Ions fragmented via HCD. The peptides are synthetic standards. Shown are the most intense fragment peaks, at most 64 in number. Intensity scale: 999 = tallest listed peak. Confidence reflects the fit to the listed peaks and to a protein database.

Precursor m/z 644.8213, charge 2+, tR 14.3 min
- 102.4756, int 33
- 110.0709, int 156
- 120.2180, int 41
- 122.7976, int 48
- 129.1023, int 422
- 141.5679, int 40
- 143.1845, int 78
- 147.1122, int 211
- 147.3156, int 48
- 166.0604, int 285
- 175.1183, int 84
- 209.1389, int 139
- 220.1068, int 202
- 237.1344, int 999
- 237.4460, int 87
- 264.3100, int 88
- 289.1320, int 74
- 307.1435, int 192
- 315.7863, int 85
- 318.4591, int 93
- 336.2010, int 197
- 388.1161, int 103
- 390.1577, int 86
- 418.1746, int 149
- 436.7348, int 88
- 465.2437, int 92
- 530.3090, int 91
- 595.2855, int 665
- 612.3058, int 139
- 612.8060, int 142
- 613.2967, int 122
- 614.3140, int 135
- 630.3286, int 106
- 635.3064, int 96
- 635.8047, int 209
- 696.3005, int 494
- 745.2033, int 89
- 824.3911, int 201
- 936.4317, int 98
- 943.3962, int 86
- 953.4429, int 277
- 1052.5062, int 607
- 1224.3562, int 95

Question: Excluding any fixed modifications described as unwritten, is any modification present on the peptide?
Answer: Yes. Present: carbamidomethylation on C9.

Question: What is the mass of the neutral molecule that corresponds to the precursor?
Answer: M = (m/z − 1.00728) × 2 = 1287.628 Da.

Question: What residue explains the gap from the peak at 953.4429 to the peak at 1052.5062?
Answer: gap=99.0633; residue=valine (V); residue mass=99.0684

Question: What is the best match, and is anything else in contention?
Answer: VHVEKPYEC[Carbamidomethyl]K (confidence 99%)

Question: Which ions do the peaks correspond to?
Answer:
mz,ion
110.0709,H immonium
129.1023,y1-H2O
147.1122,y1
209.1389,a2
237.1344,b2
289.1320,y2-H2O
307.1435,y2
336.2010,b3
418.1746,y3-H2O
465.2437,b4
595.2855,y9²⁺
696.3005,y5
824.3911,y6
953.4429,y7
1052.5062,y8

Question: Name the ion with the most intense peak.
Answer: m/z 237.1344 = b2; the first 2 residues (VH), charge 1+.

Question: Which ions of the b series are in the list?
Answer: b2, b3 and b4.

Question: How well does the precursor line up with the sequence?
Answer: m/z (calc) = 644.8214; error = -0.1 ppm.